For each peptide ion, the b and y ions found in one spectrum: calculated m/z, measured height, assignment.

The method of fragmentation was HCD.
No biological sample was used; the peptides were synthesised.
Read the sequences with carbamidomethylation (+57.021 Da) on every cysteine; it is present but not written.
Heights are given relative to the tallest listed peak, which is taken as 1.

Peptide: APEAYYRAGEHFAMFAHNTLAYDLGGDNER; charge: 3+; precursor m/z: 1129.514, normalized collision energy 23
175.1190=0.291 y1
418.2045=0.569 y3
647.2744=0.311 y6
732.3387=0.578 b13^2
760.3584=0.863 y7
787.8633=0.563 y14^2
797.8590=0.242 b14^2
871.3932=0.243 b15^2
875.3854=0.298 y8
906.9117=0.722 b16^2
962.4363=0.266 y17^2
975.4412=0.631 b17^2
1032.4626=0.557 b18^2
1038.4487=0.537 y9
1071.4891=0.227 y19^2
1082.9866=0.410 b19^2
1108.5059=0.139 b10
1109.4858=0.690 y10
1139.5286=0.509 b20^2
1140.0186=0.824 y20^2
1175.0471=0.426 b21^2
1222.5698=0.253 y11
1233.0505=0.206 y22^2
1245.5647=0.149 b11
1256.5787=0.186 b22^2
1314.0923=1.000 b23^2
1323.6176=0.462 y12
1370.6343=0.166 b24^2
1437.6605=0.535 y13
1485.1692=0.302 b27^2
1574.7194=0.235 y14
1792.8250=0.151 y16
1812.8163=0.209 b16

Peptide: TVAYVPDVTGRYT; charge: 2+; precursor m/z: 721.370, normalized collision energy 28
201.1234=0.164 b2
272.1605=0.221 b3
283.1288=0.003 y2
435.2238=0.212 b4
439.2299=0.002 y3
454.7273=0.103 y8^2
496.2514=0.014 y4
504.2614=0.024 y9^2
534.2922=0.064 b5
597.2991=0.033 y5
621.3117=0.003 y11^2
696.3675=0.053 y6
746.3719=0.002 b7
811.3945=0.018 y7
845.4404=0.002 b8
908.4472=1.000 y8
1007.5156=0.132 y9
1159.6106=0.003 b11
1170.5790=0.073 y10
1241.6161=0.121 y11

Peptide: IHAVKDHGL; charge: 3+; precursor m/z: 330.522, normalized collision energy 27
132.1019=0.091 y1
189.1234=0.083 y2
251.1503=0.212 b2
285.1557=0.027 y5^2
322.1874=0.155 b3
326.1823=0.131 y3
334.6899=0.047 y6^2
370.2085=0.180 y7^2
429.7327=0.230 b8^2
438.7379=1.000 y8^2
441.2092=0.137 y4
569.3042=0.167 y5
668.3726=0.211 y6
739.4097=0.191 y7

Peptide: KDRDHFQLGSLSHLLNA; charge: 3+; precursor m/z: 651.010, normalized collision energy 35
204.0979=0.264 y2
244.1292=0.032 b2
317.1819=0.059 y3
326.6617=0.132 b5^2
400.1959=0.296 b6^2
430.2660=0.017 y4
464.2252=0.548 b7^2
515.2573=0.146 b4
520.7672=0.284 b8^2
549.2780=0.131 b9^2
567.3250=0.169 y5
592.7940=0.204 b10^2
649.3360=0.275 b11^2
650.3564=0.056 y12^2
652.3162=0.240 b5
654.3569=0.027 y6
692.8521=1.000 b12^2
761.3815=0.489 b13^2
799.3846=0.148 b6
817.9235=0.130 b14^2
854.4499=0.042 y15^2
854.4730=0.042 y8
874.4656=0.025 b15^2
911.4945=0.080 y9
927.4431=0.102 b7
1024.5786=0.060 y10
1040.5272=0.027 b8
1297.6648=0.032 b11
1384.6968=0.026 b12

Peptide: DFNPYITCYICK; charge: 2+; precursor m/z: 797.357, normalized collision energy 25
147.1128=0.046 y1
263.1026=0.314 b2
307.1435=0.203 y2
377.1456=0.182 b3
420.2275=0.057 y3
474.1983=0.064 b4
583.2908=0.077 y4
609.2883=0.819 y9^2
637.2617=0.079 b5
666.3098=0.274 y10^2
743.3215=0.144 y5
750.3457=0.064 b6
844.3692=0.520 y6
851.3934=0.016 b7
957.4532=0.288 y7
1120.5166=0.170 y8
1217.5693=1.000 y9
1331.6123=0.068 y10

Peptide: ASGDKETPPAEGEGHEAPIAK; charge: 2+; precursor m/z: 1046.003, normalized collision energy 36
147.1128=0.049 y1
159.0764=0.192 b2
218.1499=0.385 y2
331.1248=0.361 b4
428.2867=0.929 y4
459.2198=0.270 b5
499.3239=0.362 y5
588.2624=0.644 b6
628.3665=0.155 y6
689.3101=0.699 b7
701.8517=0.202 y14^2
732.3235=0.091 b15^2
765.4254=0.111 y7
822.4468=0.160 y8
1008.5109=0.296 y10
1208.5906=0.155 y12
1305.6433=0.281 y13
1402.6962=1.000 y14
1503.7438=0.110 y15

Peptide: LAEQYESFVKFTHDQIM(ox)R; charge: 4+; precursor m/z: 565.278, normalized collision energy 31
175.1190=0.126 y1
185.1284=0.990 b2
314.1711=0.059 b3
322.1544=0.039 y2
408.1951=0.167 y6^2
435.2384=0.137 y3
442.2296=0.041 b4
458.7189=0.058 y7^2
479.9151=0.033 y11^3
508.9258=0.169 y12^3
532.2531=0.166 y8^2
551.9399=0.133 y13^3
563.2970=0.345 y4
596.3006=0.467 y9^2
606.2944=0.433 y14^3
645.8348=0.338 y10^2
678.3239=0.349 y5
691.9948=0.121 y16^3
715.6738=0.201 y17^3
719.3690=0.334 y11^2
762.8850=0.971 y12^2
815.3829=0.213 y6
827.4063=0.696 y13^2
908.9380=1.000 y14^2
916.4305=0.198 y7
972.9673=0.124 y15^2
1063.4989=0.264 y8
1191.5939=0.125 y9

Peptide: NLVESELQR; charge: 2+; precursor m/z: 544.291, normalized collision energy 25
175.1190=0.036 y1
228.1343=0.512 b2
303.1775=0.032 y2
327.2027=0.339 b3
381.1931=0.005 y6^2
416.2616=0.050 y3
430.7273=0.047 y7^2
456.2453=0.043 b4
487.2693=0.023 y8^2
543.2773=0.004 b5
545.3042=0.043 y4
632.3362=0.274 y5
672.3199=0.006 b6
761.3788=0.868 y6
785.4039=0.004 b7
860.4472=1.000 y7
973.5313=0.007 y8

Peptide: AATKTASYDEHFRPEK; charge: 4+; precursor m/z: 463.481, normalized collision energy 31
143.0815=0.204 b2
147.1128=0.357 y1
187.1077=0.078 y3^2
244.1292=0.034 b3
338.6925=0.039 y5^2
373.2082=0.173 y3
407.2219=0.208 y6^2
471.7432=0.282 y7^2
473.2718=0.093 b5
536.5986=0.142 y13^3
570.2812=0.234 y14^3
593.9602=0.222 y15^3
610.7884=0.211 y9^2
631.3409=0.161 b7
654.3044=0.478 y10^2
676.3777=0.292 y5
689.8229=0.324 y11^2
740.3468=1.000 y12^2
804.3943=0.146 y13^2
813.4366=0.153 y6
1057.5061=0.093 y8

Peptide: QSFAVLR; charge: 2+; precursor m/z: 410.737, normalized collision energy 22
175.1190=0.143 y1
216.0979=0.117 b2
229.6579=0.016 y4^2
288.2030=1.000 y2
303.1921=0.218 y5^2
346.7081=0.019 y6^2
363.1663=0.036 b3
387.2714=0.748 y3
434.2034=0.009 b4
458.3085=0.727 y4
605.3770=0.565 y5
692.4090=0.182 y6